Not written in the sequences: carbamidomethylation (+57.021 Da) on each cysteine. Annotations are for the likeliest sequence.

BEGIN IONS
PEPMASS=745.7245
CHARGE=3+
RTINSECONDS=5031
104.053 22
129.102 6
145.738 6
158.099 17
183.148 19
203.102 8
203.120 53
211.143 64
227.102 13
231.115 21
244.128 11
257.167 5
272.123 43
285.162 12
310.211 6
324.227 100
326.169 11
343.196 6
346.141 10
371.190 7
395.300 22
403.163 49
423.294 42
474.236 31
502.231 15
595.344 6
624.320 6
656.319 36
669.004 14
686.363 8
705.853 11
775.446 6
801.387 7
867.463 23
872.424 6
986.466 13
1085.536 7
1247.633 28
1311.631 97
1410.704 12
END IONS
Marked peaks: 686.36 (y6), 801.39 (y7), 872.42 (y8), 986.47 (y9), 1085.54 (y10), 1311.63 (y12), 656.32 (y12²⁺), 1410.70 (y13), 705.85 (y13²⁺), 867.46 (y16²⁺), 231.12 (b2), 346.14 (b3), 403.16 (b4), 502.23 (b5), 129.10 (y1-H2O), 1247.63 (y12-CH4SO), 624.32 (y12-CH4SO²⁺), 203.12 (a2), 474.24 (a5), 183.15 (PL-CO internal), 211.14 (PL internal), 227.10 (PE internal), 272.12 (VDG internal), 310.21 (VPL internal), 324.23 (PLI internal), 326.17 (VPE internal), 371.19 (VDGV internal), 423.29 (VPLI internal), 104.05 (M immonium)
Peptide call: MVDGVPLIVPEVNADAM(ox)AHIK
Conf.: 99%
PTMs: oxidation on M17
Elemental formula: C98H163N25O30S2
Calculated monoisotopic mass: 2234.1439 Da
Explained intensity: 87%
Bonds covered: 11 of 20
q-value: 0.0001
Stretches of unproven order: M1-V2, P6-I8, P10-E11, A16-K21

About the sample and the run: Organism(s): Marchantia polymorpha. Conditions of this sample: run type: fraction series; material: thallus with rhizoids; pooled conditions: Tak-1, Tak-2, Mpfer-1, Mpmri-1; extract: strong cation exchange fractionation; fraction: SCX fraction 7. Digestion protease: trypsin. Spectra were acquired by HCD fragmentation; the instrument was Q Exactive Plus.